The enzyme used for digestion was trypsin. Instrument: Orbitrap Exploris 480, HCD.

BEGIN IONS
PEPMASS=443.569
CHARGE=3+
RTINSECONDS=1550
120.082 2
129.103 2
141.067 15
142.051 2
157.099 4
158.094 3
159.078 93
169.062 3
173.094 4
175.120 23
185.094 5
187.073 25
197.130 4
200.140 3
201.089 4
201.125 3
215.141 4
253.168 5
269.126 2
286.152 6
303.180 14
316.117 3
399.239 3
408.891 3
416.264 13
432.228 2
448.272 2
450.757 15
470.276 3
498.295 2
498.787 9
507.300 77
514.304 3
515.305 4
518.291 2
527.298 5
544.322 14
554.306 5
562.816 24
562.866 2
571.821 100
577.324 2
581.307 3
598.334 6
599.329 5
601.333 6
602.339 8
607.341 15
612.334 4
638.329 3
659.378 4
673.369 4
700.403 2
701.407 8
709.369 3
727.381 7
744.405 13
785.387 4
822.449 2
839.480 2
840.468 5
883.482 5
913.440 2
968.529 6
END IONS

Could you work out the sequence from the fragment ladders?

Precursor m/z = 443.569, charge = 3+, neutral mass = 1327.685 Da.

y ladder, read from the C-terminal end, beginning with water plus a proton (19.018):
y1 175.120: +156.102 = R
y2 303.180: +128.060 = Q
y3 416.264: +113.084 = L/I
y4 544.322: +128.058 = Q
y5 673.369: +129.047 = E
y6 744.405: +71.036 = A
Gap between the last y ion and the whole peptide (MH+): 584.29 = unidentified residues

b ions read from the N-terminal end; the starting point is a proton (1.007):
b? 187.073: +186.066 = a gap consistent with W, or A + D, or E + G
b? 316.117: +129.044 = E
b? 785.387: +469.270 = unidentified residues
b? 913.440: +128.053 = Q
The last b ion falls 397.24 short of MH+ minus water, which corresponds to unidentified residues

Joining the ladders at b 316.117 and y 744.405: 269.18 = a gap consistent with L/I + R

From these steps alone: <gap 186.066>E<gap 269.18>AEQLQR. Mass does not tell L from I, so L stands for either.

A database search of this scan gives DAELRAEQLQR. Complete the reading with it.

The gap of 186.066 is DA, calculated 186.064.
The gap of 269.18 is LR, calculated 269.185.
Calculated mass 1327.684 Da; observed 1327.685 Da.

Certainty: 0.99
Annotation:
158.09 → y1-NH3
159.08 → a2
169.06 → b2-H2O
173.09 → int AE-CO
175.12 → y1
187.07 → b2
201.09 → int AE
286.15 → y2-NH3
303.18 → y2
316.12 → b3
399.24 → y3-NH3
416.26 → y3
450.76 → y7(2+)
470.28 → int AELR
498.30 → y8-H2O(2+)
498.79 → y8-NH3(2+)
507.30 → y8(2+)
527.30 → y4-NH3
544.32 → y4
562.82 → y9-H2O(2+)
571.82 → y9(2+)
598.33 → y10-H2O(2+)
607.34 → y10(2+)
638.33 → b6-H2O
673.37 → y5
727.38 → y6-NH3
744.41 → y6
785.39 → b7
883.48 → y7-NH3
913.44 → b8